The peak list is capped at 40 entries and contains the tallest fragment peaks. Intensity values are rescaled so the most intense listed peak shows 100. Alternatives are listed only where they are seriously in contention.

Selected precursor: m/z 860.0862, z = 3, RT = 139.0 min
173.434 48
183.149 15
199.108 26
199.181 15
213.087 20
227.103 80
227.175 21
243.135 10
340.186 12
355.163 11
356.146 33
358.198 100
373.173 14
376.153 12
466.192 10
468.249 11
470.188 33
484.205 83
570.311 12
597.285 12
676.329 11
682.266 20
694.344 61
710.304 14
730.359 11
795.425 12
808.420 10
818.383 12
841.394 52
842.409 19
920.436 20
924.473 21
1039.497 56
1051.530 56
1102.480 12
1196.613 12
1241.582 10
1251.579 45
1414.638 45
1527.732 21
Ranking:
* LLLDDPQEDPDYLPLPEEQPEL, probability 0.90
Molecular formula: C116H176N24O42
Mass error: -0.2 ppm
Share of listed intensity explained: 83%
Bond coverage: 10 of 21
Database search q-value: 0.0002
Protein: Derlin-3 (Derl3, Q9D8K3)
Protein's organism: Mus musculus
Neutral mass: 2577.237 Da
Residues whose order the peaks leave open: L3-D5, P6-Q7, P10-D11, P14-L15, P16-Q19, P20-L22
Identified fragments: int. PE-CO = 199.11; a2 = 199.18; int. DP = 213.09; int. PE = 227.10; b2 = 227.18; y2-H2O = 243.14; y3-H2O = 340.19; int. PQE = 355.16; int. PEE = 356.15; y3 = 358.20; int. PDY = 376.15; y4-H2O = 468.25; int. DPQE = 470.19; int. PEEQ = 484.21; b5 = 570.31; y5-H2O = 597.29; int. PQEDPD = 682.27; int. PLPEEQ = 694.34; int. PEEQPE = 710.30; b7 = 795.43; y7 = 841.39; y7 M+1 = 842.41; b8 = 924.47; b9 = 1039.50; y9 = 1051.53; b11 = 1251.58; b12 = 1414.64; b13 = 1527.73

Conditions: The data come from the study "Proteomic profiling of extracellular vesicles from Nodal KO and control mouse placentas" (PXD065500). Biological source: Mus musculus. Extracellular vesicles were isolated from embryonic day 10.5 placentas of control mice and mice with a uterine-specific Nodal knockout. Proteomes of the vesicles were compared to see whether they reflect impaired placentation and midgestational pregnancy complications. Recorded for this sample: material: placental extracellular vesicles; time: embryonic day 10.5; extract: size exclusion chromatography EVs, gel band. For digestion, trypsin was used. Data were collected on Orbitrap Fusion.